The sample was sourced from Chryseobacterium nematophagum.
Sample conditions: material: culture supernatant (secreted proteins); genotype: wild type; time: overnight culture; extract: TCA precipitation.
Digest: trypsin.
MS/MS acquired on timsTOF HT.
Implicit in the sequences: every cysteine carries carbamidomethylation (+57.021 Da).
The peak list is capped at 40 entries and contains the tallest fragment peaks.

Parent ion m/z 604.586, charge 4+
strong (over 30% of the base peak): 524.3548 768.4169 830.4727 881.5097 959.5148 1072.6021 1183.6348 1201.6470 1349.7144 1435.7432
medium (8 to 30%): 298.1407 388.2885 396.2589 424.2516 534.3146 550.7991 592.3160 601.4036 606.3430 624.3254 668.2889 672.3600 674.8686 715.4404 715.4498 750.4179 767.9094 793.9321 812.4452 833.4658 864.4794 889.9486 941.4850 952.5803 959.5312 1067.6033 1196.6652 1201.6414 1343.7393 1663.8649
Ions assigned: 388.2885 (y3) | 396.2589 (int KPGI) | 524.3548 (b5) | 534.3146 (b10++) | 592.3160 (y10-H2O++) | 601.4036 (y5) | 672.3600 (b12++) | 674.8686 (y11++) | 715.4498 (y6) | 767.9094 (y13++) | 768.4169 (y13++ isotope) | 830.4727 (y7) | 864.4794 (b8-NH3) | 881.5097 (b8) | 889.9486 (y15++) | 959.5148 (y8) | 1067.6033 (b10) | 1072.6021 (y9) | 1183.6348 (y10-H2O) | 1196.6652 (b11-H2O) | 1201.6414 (y10) | 1343.7393 (b12) | 1435.7432 (y12) | 1663.8649 (y14)
Suggested sequence: KKPGIIDEVSFEIEDNNVLKK (confidence 0.99)
Modified residues: none | Formula: C108H179N27O35 | Calculated mass: 2414.3057 Da | Bond coverage: 13 of 20 | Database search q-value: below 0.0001 | Species: Chryseobacterium nematophagum | Precursor neutral mass: 2414.315 Da | Residues the ladder does not order: K1-I5, N17-V18, L19-K21